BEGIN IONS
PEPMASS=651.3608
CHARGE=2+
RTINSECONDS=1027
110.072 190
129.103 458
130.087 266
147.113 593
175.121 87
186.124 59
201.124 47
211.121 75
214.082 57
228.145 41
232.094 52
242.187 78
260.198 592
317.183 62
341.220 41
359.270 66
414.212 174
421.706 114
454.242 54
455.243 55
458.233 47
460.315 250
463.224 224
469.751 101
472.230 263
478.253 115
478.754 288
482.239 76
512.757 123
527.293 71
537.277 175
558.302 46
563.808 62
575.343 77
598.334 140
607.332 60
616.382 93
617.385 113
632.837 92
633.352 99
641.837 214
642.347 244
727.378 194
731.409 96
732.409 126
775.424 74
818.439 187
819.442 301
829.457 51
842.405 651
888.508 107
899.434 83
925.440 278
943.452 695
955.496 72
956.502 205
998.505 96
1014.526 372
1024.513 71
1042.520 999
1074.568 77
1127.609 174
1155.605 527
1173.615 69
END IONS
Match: ARADIAEDTVLK
Match confidence: firm, 99%
Calculated mass: 1300.6987 Da
Precursor mass error: +6.4 ppm
Explained intensity: 68%
Bonds covered: 9 of 11
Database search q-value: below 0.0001
Neutral mass: 1300.707 Da
Residues whose order the peaks leave open: A1-R2, A3-D4
Explained peaks: y1-H2O 129.10, y1-NH3 130.09, y1 147.11, internal TV 201.12, b2-NH3 211.12, b2 228.15, y2-H2O 242.19, y2 260.20, y3 359.27, b4 414.21, b8++ 421.71, y4 460.32, b9-H2O++ 463.22, b9++ 472.23, b10-H2O++ 512.76, b5 527.29, y5 575.34, b6 598.33, y11-NH3++ 607.33, b7 727.38, y7 775.42, b8 842.41, y8 888.51, b9-H2O 925.44, b9 943.45, a10 1014.53, b10-H2O 1024.51, b10 1042.52, y10 1074.57, a11 1127.61, b11 1155.61

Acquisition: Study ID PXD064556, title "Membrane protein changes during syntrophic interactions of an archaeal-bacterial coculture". Organisms in this study: Nitratidesulfovibrio vulgaris str. Hildenborough and Methanococcus maripaludis S2. Sample conditions: material: whole cells; medium: CCMA medium, anaerobic, 37 °C; time: stationary phase. Digestion was done with trypsin. The mass spectrometer used was Orbitrap Exploris 480, with HCD as the fragmentation method.